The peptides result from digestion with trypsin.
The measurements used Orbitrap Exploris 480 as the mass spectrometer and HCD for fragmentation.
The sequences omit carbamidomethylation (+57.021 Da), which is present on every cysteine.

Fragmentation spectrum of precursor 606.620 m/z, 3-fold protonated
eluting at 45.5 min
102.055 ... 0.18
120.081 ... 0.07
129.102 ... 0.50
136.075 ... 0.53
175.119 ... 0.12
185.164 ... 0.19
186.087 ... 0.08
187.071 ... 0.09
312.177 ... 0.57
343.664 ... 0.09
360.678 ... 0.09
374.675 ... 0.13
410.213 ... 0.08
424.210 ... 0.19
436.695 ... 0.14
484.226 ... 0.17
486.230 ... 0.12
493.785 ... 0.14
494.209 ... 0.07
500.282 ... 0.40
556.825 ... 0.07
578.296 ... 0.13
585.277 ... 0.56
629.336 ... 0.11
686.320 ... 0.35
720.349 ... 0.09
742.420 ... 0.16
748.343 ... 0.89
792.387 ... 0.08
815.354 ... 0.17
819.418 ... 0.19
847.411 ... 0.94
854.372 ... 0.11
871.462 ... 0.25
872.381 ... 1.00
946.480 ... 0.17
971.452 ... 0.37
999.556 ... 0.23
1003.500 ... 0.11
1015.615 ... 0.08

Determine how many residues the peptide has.
Peptide length = 16 residues.

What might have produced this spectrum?
ERAPMYVVGETTGDHR
How sure: 90%

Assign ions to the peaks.
a1 (102.055), Imm-Y (136.075), y1 (175.119), int. GE (187.071), y2 (312.177), y6^2 (343.664), b6^2 (374.675), b7^2 (424.210), y8^2 (436.695), y4 (484.226), y9^2 (486.230), b5 (585.277), y6 (686.320), a6 (720.349), b6 (748.343), a7 (819.418), b7 (847.411), y8-H2O (854.372), y8 (872.381), b8 (946.480), y9 (971.452), b9 (1003.500)

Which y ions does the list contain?
y1, y2, y4, y6, y8 and y9.

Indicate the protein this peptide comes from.
Phosphoribosylformylglycinamidine synthase (purL, Q8A6Z2, Bacteroides thetaiotaomicron), residues 516 to 531; it is shared, with other genes numbering 2.

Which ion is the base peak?
That's y8 at m/z 872.381, in other words the last 8 residues (GETTGDHR), charge 1+.

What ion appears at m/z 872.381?
Ion y8 is the peak at m/z 872.381: the last 8 residues (GETTGDHR), charge 1+.